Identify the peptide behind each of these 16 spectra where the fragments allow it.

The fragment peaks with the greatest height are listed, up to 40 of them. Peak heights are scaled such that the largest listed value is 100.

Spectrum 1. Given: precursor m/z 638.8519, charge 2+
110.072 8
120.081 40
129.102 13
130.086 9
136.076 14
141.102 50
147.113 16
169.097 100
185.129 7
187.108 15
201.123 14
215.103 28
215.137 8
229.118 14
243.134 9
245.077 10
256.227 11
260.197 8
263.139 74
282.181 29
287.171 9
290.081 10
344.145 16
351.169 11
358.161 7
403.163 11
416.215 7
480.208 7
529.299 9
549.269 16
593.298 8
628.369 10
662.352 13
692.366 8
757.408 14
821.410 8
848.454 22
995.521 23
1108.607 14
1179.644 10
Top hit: PALFSVLC[Carbamidomethyl]EIK
Probability correct: 99%
Lower-ranked matches: none
Interpreted peaks: 120.081 (Imm-F); 129.102 (y1-H2O); 130.086 (y1-NH3); 141.102 (a2); 147.113 (y1); 169.097 (b2); 185.129 (internal-AL); 187.108 (internal-SV); 215.137 (internal-EI-CO); 243.134 (internal-EI); 260.197 (y2); 282.181 (b3); 290.081 (internal-C[Carbamidomethyl]E); 403.163 (internal-LC[Carbamidomethyl]E); 416.215 (y7-NH3(2+)); 549.269 (y4); 662.352 (y5); 848.454 (y7); 995.521 (y8); 1108.607 (y9); 1179.644 (y10)

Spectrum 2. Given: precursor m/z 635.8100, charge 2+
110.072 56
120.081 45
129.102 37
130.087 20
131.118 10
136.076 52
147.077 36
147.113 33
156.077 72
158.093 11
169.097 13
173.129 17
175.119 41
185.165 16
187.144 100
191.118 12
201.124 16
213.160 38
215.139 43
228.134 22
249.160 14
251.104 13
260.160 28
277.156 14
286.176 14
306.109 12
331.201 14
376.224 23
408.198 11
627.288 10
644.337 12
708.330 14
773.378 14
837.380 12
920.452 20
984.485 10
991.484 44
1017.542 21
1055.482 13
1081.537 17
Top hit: TIAFELSM[Oxidation]EGR selected as M+1
Probability correct: 98%
Lower-ranked matches: none
Interpreted peaks: 120.081 (Imm-F); 158.093 (y1-NH3); 175.119 (y1); 187.144 (a2); 215.139 (b2); 286.176 (b3); 644.337 (y6-CH4SO); 708.330 (y6); 773.378 (y7-CH4SO); 837.380 (y7); 920.452 (y8-CH4SO); 991.484 (y9-CH4SO); 1055.482 (y9)

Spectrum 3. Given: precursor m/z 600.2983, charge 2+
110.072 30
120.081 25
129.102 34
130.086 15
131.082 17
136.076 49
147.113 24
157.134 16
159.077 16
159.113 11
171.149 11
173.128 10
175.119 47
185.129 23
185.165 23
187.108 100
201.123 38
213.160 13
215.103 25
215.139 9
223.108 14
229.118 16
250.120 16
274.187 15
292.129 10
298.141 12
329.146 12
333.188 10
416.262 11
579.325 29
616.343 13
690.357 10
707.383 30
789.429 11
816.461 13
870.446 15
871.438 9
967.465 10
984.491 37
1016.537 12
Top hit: DVNYQYLQR selected as M+1
Probability correct: 99%
Lower-ranked matches: none
Interpreted peaks: 136.076 (Imm-Y); 175.119 (y1); 187.108 (a2); 215.103 (b2); 292.129 (internal-YQ); 329.146 (b3); 416.262 (y3); 579.325 (y4); 690.357 (y5-NH3); 707.383 (y5); 870.446 (y6); 967.465 (y7-NH3); 984.491 (y7)

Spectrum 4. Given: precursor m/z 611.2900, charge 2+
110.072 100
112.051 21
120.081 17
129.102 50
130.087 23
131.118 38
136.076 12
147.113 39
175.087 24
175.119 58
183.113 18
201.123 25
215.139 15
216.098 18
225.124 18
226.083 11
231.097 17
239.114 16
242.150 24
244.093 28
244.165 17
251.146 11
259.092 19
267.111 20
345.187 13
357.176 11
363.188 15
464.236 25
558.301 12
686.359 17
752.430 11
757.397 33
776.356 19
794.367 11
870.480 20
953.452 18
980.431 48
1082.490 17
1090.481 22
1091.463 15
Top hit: IQGEW[Oxidation]QTSEK
Probability correct: 75%
Lower-ranked matches: none
Interpreted peaks: 129.102 (y1-H2O); 130.087 (y1-NH3); 147.113 (y1); 225.124 (b2-NH3); 242.150 (b2); 363.188 (y3); 464.236 (y4); 776.356 (y6-H2O); 794.367 (y6); 980.431 (y8); 1090.481 (y9-H2O); 1091.463 (y9-NH3)

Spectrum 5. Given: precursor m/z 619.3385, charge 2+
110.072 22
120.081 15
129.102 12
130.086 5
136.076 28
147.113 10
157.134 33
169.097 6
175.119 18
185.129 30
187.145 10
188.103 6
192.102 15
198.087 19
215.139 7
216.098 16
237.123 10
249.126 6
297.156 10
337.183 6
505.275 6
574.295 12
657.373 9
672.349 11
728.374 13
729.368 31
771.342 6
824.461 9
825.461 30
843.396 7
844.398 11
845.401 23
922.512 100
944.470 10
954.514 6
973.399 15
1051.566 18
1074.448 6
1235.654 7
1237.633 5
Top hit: NTVPPAAAAATPR selected as M+1
Probability correct: 90%
Lower-ranked matches: none
Interpreted peaks: 175.119 (y1); 188.103 (a2); 198.087 (b2-H2O); 216.098 (b2); 297.156 (b3-H2O); 657.373 (y7); 825.461 (y9); 922.512 (y10)

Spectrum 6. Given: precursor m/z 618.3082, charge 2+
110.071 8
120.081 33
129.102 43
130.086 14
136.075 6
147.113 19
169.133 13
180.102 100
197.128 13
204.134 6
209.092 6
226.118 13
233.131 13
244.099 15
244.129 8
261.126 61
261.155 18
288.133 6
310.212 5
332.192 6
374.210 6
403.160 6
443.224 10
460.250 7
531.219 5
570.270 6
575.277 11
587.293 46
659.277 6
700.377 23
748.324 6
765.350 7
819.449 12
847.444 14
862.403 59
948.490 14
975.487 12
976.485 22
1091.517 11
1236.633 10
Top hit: IM[Oxidation]LPW[Trp->Kynurenin]DQQGK
Probability correct: 90%
Lower-ranked matches: none
Interpreted peaks: 129.102 (y1-H2O); 130.086 (y1-NH3); 147.113 (y1); 197.128 (b2-CH4SO); 204.134 (y2); 233.131 (a2); 261.126 (b2); 310.212 (b3-CH4SO); 332.192 (y3); 374.210 (b3); 403.160 (internal-PW[Trp->Kynurenin]D); 443.224 (y4-NH3); 460.250 (y4); 531.219 (internal-PW[Trp->Kynurenin]DQ); 575.277 (y5); 659.277 (internal-PW[Trp->Kynurenin]DQQ); 748.324 (y6-NH3); 765.350 (y6); 862.403 (y7); 975.487 (y8)

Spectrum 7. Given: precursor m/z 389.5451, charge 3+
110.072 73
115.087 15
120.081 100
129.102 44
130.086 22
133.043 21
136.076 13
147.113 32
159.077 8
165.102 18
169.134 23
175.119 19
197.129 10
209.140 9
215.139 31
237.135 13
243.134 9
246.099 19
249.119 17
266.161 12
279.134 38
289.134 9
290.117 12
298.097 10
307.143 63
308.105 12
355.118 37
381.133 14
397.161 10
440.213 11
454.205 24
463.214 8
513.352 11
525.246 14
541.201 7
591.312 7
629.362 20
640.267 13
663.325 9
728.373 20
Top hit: LEPVHKPSPY
Probability correct: 90%
Lower-ranked matches: none
Interpreted peaks: 110.072 (Imm-H); 136.076 (Imm-Y); 215.139 (a2); 243.134 (b2); 279.134 (y2); 463.214 (y4); 591.312 (y5); 728.373 (y6)

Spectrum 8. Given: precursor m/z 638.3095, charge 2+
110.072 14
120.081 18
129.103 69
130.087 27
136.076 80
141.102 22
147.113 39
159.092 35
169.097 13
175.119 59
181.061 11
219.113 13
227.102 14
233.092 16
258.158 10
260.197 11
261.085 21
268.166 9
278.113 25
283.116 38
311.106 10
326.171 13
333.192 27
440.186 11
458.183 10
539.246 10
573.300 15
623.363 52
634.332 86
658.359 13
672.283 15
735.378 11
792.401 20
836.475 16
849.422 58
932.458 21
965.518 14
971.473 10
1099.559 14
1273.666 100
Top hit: KQDDEPEVWK selected as M+2
Probability correct: 65%
Lower-ranked matches: M[Oxidation]YENVPTHLR (10%)
Different peptides fit this precursor.
Interpreted peaks for the first candidate: 129.103 (y1-H2O); 130.087 (y1-NH3); 147.113 (y1); 159.092 (Imm-W); 333.192 (y2); 658.359 (y5)

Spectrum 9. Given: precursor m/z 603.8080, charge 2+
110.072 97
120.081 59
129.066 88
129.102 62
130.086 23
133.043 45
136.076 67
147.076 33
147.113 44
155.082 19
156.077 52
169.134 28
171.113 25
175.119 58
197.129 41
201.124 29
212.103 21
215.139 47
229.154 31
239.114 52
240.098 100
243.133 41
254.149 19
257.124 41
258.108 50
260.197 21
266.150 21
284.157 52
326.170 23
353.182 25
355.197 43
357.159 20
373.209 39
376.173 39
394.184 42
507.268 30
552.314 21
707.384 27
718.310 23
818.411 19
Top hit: EQLESILHTH
Probability correct: 99%
Lower-ranked matches: none
Interpreted peaks: 110.072 (Imm-H); 156.077 (y1); 239.114 (y2-H2O); 240.098 (b2-H2O); 257.124 (y2); 258.108 (b2); 353.182 (b3-H2O); 376.173 (y3-H2O); 394.184 (y3); 507.268 (y4); 707.384 (y6); 818.411 (y7-H2O)

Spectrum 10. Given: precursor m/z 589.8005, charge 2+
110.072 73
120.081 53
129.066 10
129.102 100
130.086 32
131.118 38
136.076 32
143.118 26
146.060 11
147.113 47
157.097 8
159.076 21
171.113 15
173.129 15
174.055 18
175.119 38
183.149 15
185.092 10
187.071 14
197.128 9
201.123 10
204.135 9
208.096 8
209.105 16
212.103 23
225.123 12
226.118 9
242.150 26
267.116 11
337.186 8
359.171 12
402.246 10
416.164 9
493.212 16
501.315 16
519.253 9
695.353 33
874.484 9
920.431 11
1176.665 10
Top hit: LQQNPNFW[Trp->Kynurenin]K
Probability correct: 90%
Lower-ranked matches: none
Interpreted peaks: 120.081 (Imm-F); 129.102 (y1-H2O); 130.086 (y1-NH3); 147.113 (y1); 225.123 (b2-NH3); 242.150 (b2); 337.186 (y2); 359.171 (internal-PNF); 695.353 (b6); 920.431 (y7-NH3)

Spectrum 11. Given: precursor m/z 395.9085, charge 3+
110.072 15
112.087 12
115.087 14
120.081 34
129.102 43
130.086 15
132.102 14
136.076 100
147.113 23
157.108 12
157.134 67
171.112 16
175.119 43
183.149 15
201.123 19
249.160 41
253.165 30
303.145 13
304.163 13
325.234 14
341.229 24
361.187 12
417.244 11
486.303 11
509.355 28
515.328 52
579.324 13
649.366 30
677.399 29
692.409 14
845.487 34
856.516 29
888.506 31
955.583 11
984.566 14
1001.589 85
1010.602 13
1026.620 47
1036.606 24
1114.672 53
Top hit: AIRPVYRPTI
Probability correct: 99%
Lower-ranked matches: none
Interpreted peaks: 112.087 (Imm-R-NH3); 132.102 (y1); 136.076 (Imm-Y); 157.134 (a2); 341.229 (b3); 486.303 (y4); 649.366 (y5); 845.487 (y7); 856.516 (b7); 984.566 (y8-NH3); 1001.589 (y8); 1036.606 (b9-H2O); 1114.672 (y9)

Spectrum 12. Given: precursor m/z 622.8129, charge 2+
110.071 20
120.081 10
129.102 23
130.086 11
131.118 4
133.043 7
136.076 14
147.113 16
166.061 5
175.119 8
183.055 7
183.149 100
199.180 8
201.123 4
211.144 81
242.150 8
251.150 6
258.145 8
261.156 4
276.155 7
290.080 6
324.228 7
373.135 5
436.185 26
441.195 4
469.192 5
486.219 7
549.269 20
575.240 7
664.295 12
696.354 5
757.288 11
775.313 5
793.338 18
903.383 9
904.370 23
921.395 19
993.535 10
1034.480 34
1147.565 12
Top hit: PLIQEDLC[Carbamidomethyl]EK
Probability correct: 99%
Lower-ranked matches: none
Interpreted peaks: 129.102 (y1-H2O); 130.086 (y1-NH3); 133.043 (Imm-C(cam)); 147.113 (y1); 183.149 (a2); 211.144 (b2); 242.150 (internal-IQ); 258.145 (y2-H2O); 276.155 (y2); 290.080 (internal-C[Carbamidomethyl]E); 324.228 (b3); 373.135 (internal-QED); 436.185 (y3); 486.219 (internal-IQED); 549.269 (y4); 664.295 (y5); 696.354 (b6); 793.338 (y6); 903.383 (y7-H2O); 904.370 (y7-NH3); 921.395 (y7); 1034.480 (y8); 1147.565 (y9)

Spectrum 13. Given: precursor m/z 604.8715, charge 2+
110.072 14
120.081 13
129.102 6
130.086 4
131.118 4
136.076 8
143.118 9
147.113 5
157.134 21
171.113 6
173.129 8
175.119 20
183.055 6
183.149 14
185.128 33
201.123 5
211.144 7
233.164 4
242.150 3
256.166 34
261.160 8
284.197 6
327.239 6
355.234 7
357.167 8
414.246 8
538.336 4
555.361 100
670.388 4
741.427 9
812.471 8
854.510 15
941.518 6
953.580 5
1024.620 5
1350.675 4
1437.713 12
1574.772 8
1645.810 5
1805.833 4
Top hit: ALAVLADPGLLR
Probability correct: 99%
Lower-ranked matches: none
Interpreted peaks: 143.118 (internal-AV-CO); 157.134 (a2); 171.113 (internal-AV); 175.119 (y1); 185.128 (b2); 256.166 (b3); 284.197 (internal-LAV); 327.239 (a4); 355.234 (b4); 538.336 (y5-NH3); 555.361 (y5); 670.388 (y6); 741.427 (y7); 854.510 (y8); 953.580 (y9); 1024.620 (y10)

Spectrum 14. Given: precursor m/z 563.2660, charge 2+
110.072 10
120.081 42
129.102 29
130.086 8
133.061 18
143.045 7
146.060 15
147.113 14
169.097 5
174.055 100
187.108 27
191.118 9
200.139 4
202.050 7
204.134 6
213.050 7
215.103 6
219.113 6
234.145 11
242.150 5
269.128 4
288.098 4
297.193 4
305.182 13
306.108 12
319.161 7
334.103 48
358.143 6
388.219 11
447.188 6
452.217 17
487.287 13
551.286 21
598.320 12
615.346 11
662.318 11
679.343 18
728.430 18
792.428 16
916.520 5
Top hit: DW[Dioxidation]LQVM[Oxidation]ASK
Probability correct: 90%
Lower-ranked matches: none
Interpreted peaks: 129.102 (y1-H2O); 130.086 (y1-NH3); 147.113 (y1); 234.145 (y2); 305.182 (y3); 306.108 (a2); 334.103 (b2); 388.219 (y4-CH4SO); 447.188 (b3); 452.217 (y4); 487.287 (y5-CH4SO); 551.286 (y5); 615.346 (y6-CH4SO); 662.318 (y6-NH3); 679.343 (y6); 728.430 (y7-CH4SO); 792.428 (y7)

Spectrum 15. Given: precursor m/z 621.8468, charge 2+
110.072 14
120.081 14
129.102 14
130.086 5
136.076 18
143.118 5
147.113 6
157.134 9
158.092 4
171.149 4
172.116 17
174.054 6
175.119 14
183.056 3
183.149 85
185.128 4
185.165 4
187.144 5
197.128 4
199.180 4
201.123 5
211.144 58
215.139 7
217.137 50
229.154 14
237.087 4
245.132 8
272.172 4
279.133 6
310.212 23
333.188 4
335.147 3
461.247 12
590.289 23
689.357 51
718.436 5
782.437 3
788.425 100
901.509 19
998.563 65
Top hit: MIPIVVEQTGR
Probability correct: 99%
Lower-ranked matches: none
Interpreted peaks: 158.092 (y1-NH3); 175.119 (y1); 183.149 (internal-IP-CO); 211.144 (internal-IP); 217.137 (a2); 245.132 (b2); 310.212 (internal-PIV); 333.188 (y3); 461.247 (y4); 590.289 (y5); 689.357 (y6); 788.425 (y7); 901.509 (y8); 998.563 (y9)

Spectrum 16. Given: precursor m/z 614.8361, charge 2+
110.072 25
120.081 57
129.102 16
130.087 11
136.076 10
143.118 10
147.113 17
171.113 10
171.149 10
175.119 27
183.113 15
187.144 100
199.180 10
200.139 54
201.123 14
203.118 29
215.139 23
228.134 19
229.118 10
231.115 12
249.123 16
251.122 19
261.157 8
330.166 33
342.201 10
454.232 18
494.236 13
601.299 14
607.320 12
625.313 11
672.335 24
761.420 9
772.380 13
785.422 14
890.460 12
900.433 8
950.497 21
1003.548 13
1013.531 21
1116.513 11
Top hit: TLDLLAFSGYK selected as M+1
Probability correct: 99%
Lower-ranked matches: none
Interpreted peaks: 120.081 (Imm-F); 129.102 (y1-H2O); 130.087 (y1-NH3); 136.076 (Imm-Y); 147.113 (y1); 187.144 (a2); 201.123 (internal-LD-CO); 215.139 (b2); 229.118 (internal-LD); 330.166 (b3); 342.201 (internal-LDL); 454.232 (y4); 601.299 (y5); 672.335 (y6); 785.422 (y7); 1013.531 (y9)

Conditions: Organisms in this study: Spodoptera frugiperda and Trichoplusia ni. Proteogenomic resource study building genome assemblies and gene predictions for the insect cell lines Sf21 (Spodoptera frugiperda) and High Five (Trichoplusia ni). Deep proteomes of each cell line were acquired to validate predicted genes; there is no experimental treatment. The protease used was trypsin. These are deconvoluted peaks, so an ion of higher charge, the precursor included, can appear at its 1+ m/z.